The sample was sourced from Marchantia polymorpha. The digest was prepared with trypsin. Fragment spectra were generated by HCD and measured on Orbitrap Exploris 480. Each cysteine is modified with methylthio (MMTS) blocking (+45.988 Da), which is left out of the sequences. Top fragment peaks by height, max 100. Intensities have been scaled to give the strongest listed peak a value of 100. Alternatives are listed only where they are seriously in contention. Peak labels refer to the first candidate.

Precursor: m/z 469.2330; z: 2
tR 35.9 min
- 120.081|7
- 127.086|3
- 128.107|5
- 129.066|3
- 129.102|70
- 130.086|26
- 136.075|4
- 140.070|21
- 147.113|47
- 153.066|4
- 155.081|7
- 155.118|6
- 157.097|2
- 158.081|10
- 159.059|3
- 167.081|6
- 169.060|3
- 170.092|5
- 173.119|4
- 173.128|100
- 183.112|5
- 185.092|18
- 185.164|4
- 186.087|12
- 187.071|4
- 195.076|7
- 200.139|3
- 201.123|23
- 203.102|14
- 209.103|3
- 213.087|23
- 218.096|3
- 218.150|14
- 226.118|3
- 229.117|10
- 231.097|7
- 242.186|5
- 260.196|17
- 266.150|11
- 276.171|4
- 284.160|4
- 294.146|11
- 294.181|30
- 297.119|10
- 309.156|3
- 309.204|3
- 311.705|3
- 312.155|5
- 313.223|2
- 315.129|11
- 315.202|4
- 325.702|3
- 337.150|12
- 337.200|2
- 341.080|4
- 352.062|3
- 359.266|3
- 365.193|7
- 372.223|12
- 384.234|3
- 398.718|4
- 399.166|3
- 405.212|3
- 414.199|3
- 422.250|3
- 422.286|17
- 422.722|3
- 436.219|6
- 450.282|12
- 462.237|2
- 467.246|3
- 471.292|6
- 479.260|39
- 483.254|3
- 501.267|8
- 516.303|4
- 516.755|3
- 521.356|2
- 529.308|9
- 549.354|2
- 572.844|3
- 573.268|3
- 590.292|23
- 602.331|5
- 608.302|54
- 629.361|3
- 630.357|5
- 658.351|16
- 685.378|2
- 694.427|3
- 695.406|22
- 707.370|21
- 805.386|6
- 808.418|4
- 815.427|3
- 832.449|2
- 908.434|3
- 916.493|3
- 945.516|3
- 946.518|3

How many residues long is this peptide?
Residues: 8.

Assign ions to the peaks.
mz,ion
120.081,imm(F)
129.102,y1-18
130.086,y1-17
147.113,y1
203.102,a2
213.087,b2-18
231.097,b2
276.171,y2-18
294.181,y2
297.119,int EGQ-18
312.155,b3-18
315.129,int EGQ
405.212,y3-17
414.199,int VEGQ
462.237,y4-17
479.260,y4
590.292,y5-18
608.302,y5
707.370,y6
808.418,y7

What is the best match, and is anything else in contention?
ETVEGQFK (confidence 99%)

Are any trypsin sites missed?
None were missed.

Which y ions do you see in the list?
y1, y2, y4, y5, y6 and y7.

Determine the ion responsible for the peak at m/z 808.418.
The ion y7 gives the peak at m/z 808.418; it corresponds to the last 7 residues (TVEGQFK), charge 1+.

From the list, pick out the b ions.
b2.